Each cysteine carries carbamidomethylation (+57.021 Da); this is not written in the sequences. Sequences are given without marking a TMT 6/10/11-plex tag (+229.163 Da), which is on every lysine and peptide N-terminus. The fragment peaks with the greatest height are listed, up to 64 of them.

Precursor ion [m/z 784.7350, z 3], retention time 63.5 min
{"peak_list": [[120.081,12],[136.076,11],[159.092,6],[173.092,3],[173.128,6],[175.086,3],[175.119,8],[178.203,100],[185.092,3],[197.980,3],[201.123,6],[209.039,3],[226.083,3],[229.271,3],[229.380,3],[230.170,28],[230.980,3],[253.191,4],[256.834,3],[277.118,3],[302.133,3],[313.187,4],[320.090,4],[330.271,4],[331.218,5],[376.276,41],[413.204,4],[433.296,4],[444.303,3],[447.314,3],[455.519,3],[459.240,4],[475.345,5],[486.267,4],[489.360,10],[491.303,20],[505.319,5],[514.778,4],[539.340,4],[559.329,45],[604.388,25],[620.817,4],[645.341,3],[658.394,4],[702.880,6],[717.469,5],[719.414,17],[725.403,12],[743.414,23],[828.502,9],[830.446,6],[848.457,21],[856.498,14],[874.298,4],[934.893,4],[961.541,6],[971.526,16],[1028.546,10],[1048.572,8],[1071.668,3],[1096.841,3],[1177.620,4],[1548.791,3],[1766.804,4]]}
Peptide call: TLDPSIDGM[Oxidation]ESLEDLDK, probability 0.99
Chemical formula: C94[13C]8H168N20[15N]2O38S
Calculated monoisotopic mass: 2351.1820 Da
Precursor error: +0.5 ppm
Share of listed intensity explained: 56%
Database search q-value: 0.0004
Precursor neutral mass: 2351.183 Da
Peak labels: 173.13 [SI-CO internal]; 185.09 [PS internal]; 201.12 [SI internal]; 230.17 [tag ion]; 320.09 [DGM[Oxidation] internal]; 331.22 [b(1)+]; 376.28 [y(1)+]; 413.20 [LDPS internal]; 444.30 [b(2)+]; 491.30 [y(2)+]; 559.33 [b(3)+]; 604.39 [y(3)+]; 719.41 [y(4)+]; 725.40 [b(5)-H2O+]; 743.41 [b(5)+]; 828.50 [a(6)+]; 830.45 [y(5)-H2O+]; 848.46 [y(5)+]; 856.50 [b(6)+]; 961.54 [y(6)+]; 971.53 [b(7)+]; 1028.55 [b(8)+]; 1048.57 [y(7)+]; 1177.62 [y(8)+]

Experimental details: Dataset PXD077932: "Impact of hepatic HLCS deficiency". Sampled organism(s): Mus musculus. Sample details: run type: fraction series; material: liver; genotype: Hlcs floxed; time: 24 h fasted; tmt mix: eGFP-injected control and iCre-injected Hlcs liver knockout; fraction: 21. Digestion: trypsin. Spectra were acquired by HCD fragmentation; the instrument was Orbitrap Fusion Lumos.